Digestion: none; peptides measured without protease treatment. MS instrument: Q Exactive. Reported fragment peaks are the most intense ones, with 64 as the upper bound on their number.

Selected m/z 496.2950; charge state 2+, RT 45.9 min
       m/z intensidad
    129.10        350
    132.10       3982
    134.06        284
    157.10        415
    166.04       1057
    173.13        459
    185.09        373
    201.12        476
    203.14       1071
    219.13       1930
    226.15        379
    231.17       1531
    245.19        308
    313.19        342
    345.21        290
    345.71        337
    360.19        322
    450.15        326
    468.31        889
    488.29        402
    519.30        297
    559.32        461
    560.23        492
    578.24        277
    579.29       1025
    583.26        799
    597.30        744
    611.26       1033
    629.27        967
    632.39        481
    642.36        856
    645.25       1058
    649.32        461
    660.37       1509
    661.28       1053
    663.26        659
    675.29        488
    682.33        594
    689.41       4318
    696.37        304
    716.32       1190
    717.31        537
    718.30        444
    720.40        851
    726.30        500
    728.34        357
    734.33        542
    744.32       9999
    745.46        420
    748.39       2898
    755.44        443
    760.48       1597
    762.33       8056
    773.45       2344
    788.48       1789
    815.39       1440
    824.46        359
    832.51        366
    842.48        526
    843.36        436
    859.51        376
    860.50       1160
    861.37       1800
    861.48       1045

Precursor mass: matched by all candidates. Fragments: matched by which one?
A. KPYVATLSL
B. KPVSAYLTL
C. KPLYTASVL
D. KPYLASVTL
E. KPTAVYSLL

KPYVATLSL, option A. Matching b and y ions: 8 for A, 3 for B, 4 for C, 4 for D and 5 for E.

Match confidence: 99%
Interpreted peaks: 132.10 y1; 773.45 b7; 219.13 y2; 660.37 b6; 860.50 b8; 642.36 b6-18; 842.48 b8-18; 201.12 y2-18; 559.32 b5; 755.44 b7-18; 745.46 a7; 488.29 b4; 226.15 b2